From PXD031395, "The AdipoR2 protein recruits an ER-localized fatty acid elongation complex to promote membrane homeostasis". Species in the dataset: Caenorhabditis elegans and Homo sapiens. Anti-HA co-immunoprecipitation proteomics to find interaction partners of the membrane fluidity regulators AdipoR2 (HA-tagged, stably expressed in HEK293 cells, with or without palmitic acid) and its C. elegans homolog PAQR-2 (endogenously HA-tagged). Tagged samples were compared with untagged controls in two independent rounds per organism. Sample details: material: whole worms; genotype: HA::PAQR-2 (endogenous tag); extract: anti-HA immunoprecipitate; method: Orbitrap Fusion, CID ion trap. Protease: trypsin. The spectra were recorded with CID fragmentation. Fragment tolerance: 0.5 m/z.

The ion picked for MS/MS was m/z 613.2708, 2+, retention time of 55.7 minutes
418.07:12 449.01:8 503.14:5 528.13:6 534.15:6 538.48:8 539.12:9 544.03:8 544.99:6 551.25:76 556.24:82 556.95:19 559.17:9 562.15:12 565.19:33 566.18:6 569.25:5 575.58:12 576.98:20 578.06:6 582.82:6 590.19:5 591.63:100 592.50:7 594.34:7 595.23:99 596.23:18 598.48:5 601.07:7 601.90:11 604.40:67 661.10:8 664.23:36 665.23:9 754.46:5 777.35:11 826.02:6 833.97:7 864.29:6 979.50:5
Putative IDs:
* C[Methylthio]PDSLVFNER | 99%
Modified residues: methylthio (MMTS) blocking on C1 | Monoisotopic mass: 1224.5267 Da | Precursor mass error: +0.3 ppm | Intensity explained: 29% | From protein: Chitin-binding domain protein cbd-1 (cbd-1, O45599) | Protein positions: 128-137 | Neutral mass: 1224.527 Da
Assigned peaks:
y3: 418.07
b4: 449.01
a5: 534.15
b5-18: 544.03
b5: 562.15
y4: 565.19
y4 13C: 566.18
precursor-18(2+): 604.40
b6: 661.10
y5: 664.23
y5 13C: 665.23
y6: 777.35
y7: 864.29
y8: 979.50